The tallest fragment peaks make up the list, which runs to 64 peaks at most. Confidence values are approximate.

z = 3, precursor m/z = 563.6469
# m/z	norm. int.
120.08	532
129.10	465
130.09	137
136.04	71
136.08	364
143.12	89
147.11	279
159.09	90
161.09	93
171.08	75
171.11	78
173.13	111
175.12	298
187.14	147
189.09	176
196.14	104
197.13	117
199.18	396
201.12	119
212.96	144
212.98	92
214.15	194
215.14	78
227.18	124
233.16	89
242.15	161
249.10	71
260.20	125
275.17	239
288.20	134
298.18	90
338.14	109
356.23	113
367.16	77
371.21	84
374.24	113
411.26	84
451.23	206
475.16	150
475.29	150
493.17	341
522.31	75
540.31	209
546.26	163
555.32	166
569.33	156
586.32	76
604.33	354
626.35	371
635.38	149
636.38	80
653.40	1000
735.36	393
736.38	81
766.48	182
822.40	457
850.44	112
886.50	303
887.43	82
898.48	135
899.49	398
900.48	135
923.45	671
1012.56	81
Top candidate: NKLPSLITSMETVGAK
Estimated confidence: confident, 99%
Modifications: none | Monoisotopic mass: 1687.9179 Da | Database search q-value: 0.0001 | Protein: Exocyst complex component 7 (EXOC7, A0A3Q1MNT5) | Position in protein: 473-488 | Stretches of unproven order: N1-L3, P4-S5
Peaks accounted for: y1-H2O at 129.10; y1-NH3 at 130.09; y1 at 147.11; y2-NH3 at 201.12; y3 at 275.17; internal-LPS at 298.18; b3 at 356.23; y4 at 374.24; internal-LPSL at 411.26; y5 at 475.29; b5-H2O at 522.31; b5 at 540.31; y6-H2O at 586.32; y6 at 604.33; b6-H2O at 635.38; b6-NH3 at 636.38; b6 at 653.40; y7 at 735.36; b14 2+ at 736.38; b7 at 766.48; y8 at 822.40; y9 at 923.45

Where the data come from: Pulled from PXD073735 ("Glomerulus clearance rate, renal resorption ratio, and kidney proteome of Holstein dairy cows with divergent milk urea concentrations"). Organism(s): Bos taurus. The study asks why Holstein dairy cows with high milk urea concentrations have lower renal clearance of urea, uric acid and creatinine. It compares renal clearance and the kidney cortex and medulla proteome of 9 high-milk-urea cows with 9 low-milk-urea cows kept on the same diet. The sample: strain: German Holstein; material: kidney cortex and medulla; medium: total mixed ration, 15% crude protein. Digested with trypsin. Mass spectrometer used: Q Exactive HF.